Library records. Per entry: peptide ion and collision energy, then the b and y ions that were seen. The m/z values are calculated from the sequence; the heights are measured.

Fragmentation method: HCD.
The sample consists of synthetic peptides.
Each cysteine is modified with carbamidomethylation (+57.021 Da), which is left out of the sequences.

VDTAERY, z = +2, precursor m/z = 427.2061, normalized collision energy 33
[182.081,5%] y1
[215.103,24%] b2
[316.150,2%] b3
[338.182,13%] y2
[467.225,19%] y3
[538.262,31%] y4
[639.310,100%] y5
[754.337,82%] y6

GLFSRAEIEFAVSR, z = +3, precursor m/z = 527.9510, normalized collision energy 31
[171.113,9%] b2
[175.119,4%] y1
[262.151,8%] y2
[290.166,4%] y5++
[318.181,1%] b3
[361.219,16%] y3
[381.201,2%] b7++
[432.257,24%] y4
[502.264,1%] b9++
[561.314,2%] b5
[579.325,34%] y5
[589.320,2%] y10++
[632.352,2%] b6
[632.836,24%] y11++
[704.367,3%] b13++
[706.370,100%] y12++
[708.367,16%] y6
[761.394,21%] b7
[821.452,3%] y7
[874.478,9%] b8
[1003.521,14%] b9
[1021.531,1%] y9
[1150.589,1%] b10

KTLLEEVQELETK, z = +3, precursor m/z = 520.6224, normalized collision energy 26
[147.113,4%] y1
[230.150,4%] b2
[248.160,20%] y2
[293.184,2%] b5++
[343.234,7%] b3
[357.705,7%] b6++
[374.198,11%] y6++
[377.203,12%] y3
[407.239,4%] b7++
[423.732,7%] y7++
[456.318,18%] b4
[471.269,3%] b8++
[490.287,24%] y4
[535.790,3%] b9++
[585.361,24%] b5
[619.330,62%] y5
[714.403,100%] b6
[747.388,75%] y6
[813.472,28%] b7
[846.457,10%] y7
[941.530,5%] b8
[975.499,4%] y8
[1070.573,4%] b9

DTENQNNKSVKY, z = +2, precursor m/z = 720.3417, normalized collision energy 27
[217.082,17%] b2
[310.176,92%] y2
[409.245,8%] y3
[460.167,8%] b4
[496.277,25%] y4
[547.783,25%] y9++
[588.226,8%] b5
[612.304,25%] y10++
[662.828,50%] y11++
[738.414,8%] y6
[852.457,25%] y7
[980.516,8%] y8
[1031.439,25%] b9
[1094.559,25%] y9
[1130.507,100%] b10

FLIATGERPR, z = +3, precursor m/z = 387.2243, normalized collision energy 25
[261.160,7%] b2
[272.172,1%] y2
[358.196,3%] y6++
[393.714,21%] y7++
[450.257,100%] y8++
[506.799,22%] y9++

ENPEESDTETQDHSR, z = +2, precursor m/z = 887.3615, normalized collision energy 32
[175.119,4%] y1
[244.093,15%] b2
[262.151,10%] y2
[399.210,26%] y3
[470.188,4%] b4
[514.237,12%] y4
[642.295,7%] y5
[652.771,9%] y11++
[717.292,7%] y12++
[743.343,17%] y6
[765.819,100%] y13++
[822.840,3%] y14++
[872.386,11%] y7
[973.433,25%] y8
[1088.460,16%] y9
[1132.428,3%] b10
[1175.492,42%] y10
[1304.535,31%] y11
[1433.578,8%] y12
[1530.630,12%] y13

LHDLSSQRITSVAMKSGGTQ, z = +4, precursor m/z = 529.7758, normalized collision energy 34
[147.076,95%] y1
[240.134,7%] b4++
[248.124,6%] y2
[251.150,100%] b2
[366.177,41%] b3
[449.199,3%] y5
[469.246,17%] b8++
[479.261,9%] b4
[488.593,3%] y14+++
[525.788,16%] b9++
[566.293,7%] b5
[576.312,22%] b10++
[577.294,20%] y6
[590.306,3%] y12++
[619.828,51%] b11++
[657.342,5%] b19+++
[669.362,33%] b12++
[704.881,43%] b13++
[708.334,20%] y7
[732.385,58%] y14++
[770.401,8%] b14++
[779.372,17%] y8
[1238.649,2%] b11
[1408.754,5%] b13

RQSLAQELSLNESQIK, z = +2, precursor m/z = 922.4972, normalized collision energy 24
[147.113,43%] y1
[260.197,57%] y2
[388.255,14%] y3
[475.287,71%] y4
[485.283,14%] b4
[556.320,29%] b5
[684.379,29%] b6
[685.357,57%] b12++
[718.373,29%] y6
[728.873,29%] b13++
[792.902,43%] b14++
[813.421,57%] b7
[849.444,71%] b15++
[918.489,43%] y8
[926.505,100%] b8
[1013.537,43%] b9
[1031.573,29%] y9
[1126.621,71%] b10
[1369.707,71%] b12
[1456.739,29%] b13
[1584.798,57%] b14
[1697.882,29%] b15

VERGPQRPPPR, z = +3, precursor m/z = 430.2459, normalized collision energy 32
[175.119,15%] y1
[233.642,15%] y4++
[369.224,15%] y3
[412.230,69%] b7++
[424.248,15%] y7++
[452.759,38%] y8++
[460.757,15%] b8++
[466.277,100%] y4
[557.809,8%] b10++
[667.352,8%] b6

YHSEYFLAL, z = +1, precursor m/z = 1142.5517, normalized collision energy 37
[301.130,100%] b2
[388.162,21%] b3
[517.204,24%] b4
[680.267,6%] b5
[827.336,3%] b6

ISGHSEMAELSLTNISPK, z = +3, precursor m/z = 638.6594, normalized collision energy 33
[147.113,13%] y1
[201.123,20%] b2
[244.166,66%] y2
[258.145,1%] b3
[306.143,2%] b6++
[330.190,2%] y6++
[331.198,57%] y3
[386.732,1%] y7++
[395.204,11%] b4
[407.182,5%] b8++
[444.282,11%] y4
[471.703,15%] b9++
[482.236,9%] b5
[528.245,2%] b10++
[558.325,28%] y5
[571.761,5%] b11++
[611.278,22%] b6
[659.372,94%] y6
[742.319,36%] b7
[772.456,49%] y7
[813.356,50%] b8
[859.488,95%] y8
[942.399,100%] b9
[972.572,19%] y9
[1055.483,9%] b10
[1101.615,5%] y10
[1142.515,7%] b11

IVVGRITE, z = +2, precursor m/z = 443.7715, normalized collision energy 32
[148.060,2%] y1
[213.160,14%] b2
[249.108,2%] y2
[525.351,1%] b5
[575.315,19%] y5
[674.383,100%] y6
[773.452,22%] y7

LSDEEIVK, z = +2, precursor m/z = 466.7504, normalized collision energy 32
[147.113,8%] y1
[201.123,14%] b2
[246.181,14%] y2
[316.150,3%] b3
[359.265,8%] y3
[488.308,7%] y4
[574.235,14%] b5
[617.350,13%] y5
[732.377,45%] y6
[819.409,100%] y7

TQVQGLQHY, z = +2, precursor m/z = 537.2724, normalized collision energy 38
[182.081,2%] y1
[230.114,100%] b2
[319.140,75%] y2
[329.182,8%] b3
[447.199,7%] y3
[560.283,3%] y4
[617.304,16%] y5
[745.363,2%] y6
[844.431,10%] y7